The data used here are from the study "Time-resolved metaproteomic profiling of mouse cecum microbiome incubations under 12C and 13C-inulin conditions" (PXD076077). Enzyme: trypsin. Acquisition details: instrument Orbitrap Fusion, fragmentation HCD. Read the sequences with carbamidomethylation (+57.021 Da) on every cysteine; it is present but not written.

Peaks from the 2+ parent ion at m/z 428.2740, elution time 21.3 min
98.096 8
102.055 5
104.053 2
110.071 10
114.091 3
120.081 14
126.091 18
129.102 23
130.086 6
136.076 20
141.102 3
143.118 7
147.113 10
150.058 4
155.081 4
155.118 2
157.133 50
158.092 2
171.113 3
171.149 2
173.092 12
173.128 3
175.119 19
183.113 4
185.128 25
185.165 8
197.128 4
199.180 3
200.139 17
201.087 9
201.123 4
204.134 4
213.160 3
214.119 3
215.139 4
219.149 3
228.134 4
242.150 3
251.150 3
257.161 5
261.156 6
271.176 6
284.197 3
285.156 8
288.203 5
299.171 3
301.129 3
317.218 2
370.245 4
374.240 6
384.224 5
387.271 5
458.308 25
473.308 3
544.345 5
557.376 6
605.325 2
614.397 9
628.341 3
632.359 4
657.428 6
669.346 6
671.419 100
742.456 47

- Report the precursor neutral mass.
  Multiplying (m/z − 1.00728) by 2 gives a neutral mass of 854.533 Da.

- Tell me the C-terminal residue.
  R, that is, arginine.

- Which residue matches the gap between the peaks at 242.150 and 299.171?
  Subtraction gives 57.021, which matches the residue mass of glycine (G) (57.021).

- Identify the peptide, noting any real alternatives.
  LAGGVAVIR
ID confidence: almost certain, 99%

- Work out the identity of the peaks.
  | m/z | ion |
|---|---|
| 143.118 | internal VA-CO |
| 157.133 | a2 |
| 158.092 | y1-NH3 |
| 171.113 | internal VA |
| 175.119 | y1 |
| 185.128 | b2 |
| 185.165 | internal VI-CO |
| 213.160 | internal VI |
| 214.119 | internal GGV |
| 228.134 | internal GVA |
| 242.150 | b3 |
| 271.176 | y2-NH3 |
| 284.197 | internal AVI |
| 285.156 | internal AGGV |
| 288.203 | y2 |
| 299.171 | b4 |
| 370.245 | y3-NH3 |
| 387.271 | y3 |
| 458.308 | y4 |
| 557.376 | y5 |
| 614.397 | y6 |
| 671.419 | y7 |
| 742.456 | y8 |

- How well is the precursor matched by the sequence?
  Calculation gives m/z 428.2742, hence an error of -0.4 ppm.